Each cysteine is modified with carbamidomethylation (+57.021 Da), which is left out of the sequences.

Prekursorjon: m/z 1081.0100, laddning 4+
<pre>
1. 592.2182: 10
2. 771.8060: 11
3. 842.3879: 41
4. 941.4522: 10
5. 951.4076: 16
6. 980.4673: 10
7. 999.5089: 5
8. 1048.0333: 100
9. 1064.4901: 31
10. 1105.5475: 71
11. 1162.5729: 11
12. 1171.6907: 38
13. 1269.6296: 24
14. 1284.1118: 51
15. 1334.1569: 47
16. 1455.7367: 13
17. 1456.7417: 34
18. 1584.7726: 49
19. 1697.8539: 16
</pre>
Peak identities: y7 = 842.3879; y8 = 941.4522; y11 = 1269.6296; y13 = 1455.7367; y14 = 1584.7726; y15 = 1697.8539; y19^2 = 999.5089; y20^2 = 1048.0333; y21^2 = 1105.5475; y24^2 = 1284.1118; b6 = 592.2182; b14^2 = 771.8060
Rank 1: GCGVSMPYKEACMALVDEIDPSAAAIESVNTLVNCNGHLK
Assignment confidence: high, 90%
Mods: only the fixed ones
Calculated monoisotopic mass: 4319.9993 Da
Error: +2.7 ppm
Intensity explained: 68%
Bonds covered: 12 of 39
Source protein: Shikimate 5-dehydrogenase (PP_3768, Q88GF6)
Residues: 62-101
Organism: Pseudomonas putida
Order taken from the database: G1-M6, P7-A14, L15-V16, D17-I19, S22-A25, S28-V29, N30-L32, N34-K40

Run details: Sampled organism(s): Pseudomonas putida KT2440. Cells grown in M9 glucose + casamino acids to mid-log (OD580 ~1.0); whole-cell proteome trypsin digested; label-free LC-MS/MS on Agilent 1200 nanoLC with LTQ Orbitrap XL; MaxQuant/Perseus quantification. The sample was digested using trypsin. The mass spectrometer used for acquisition was LTQ Orbitrap XL.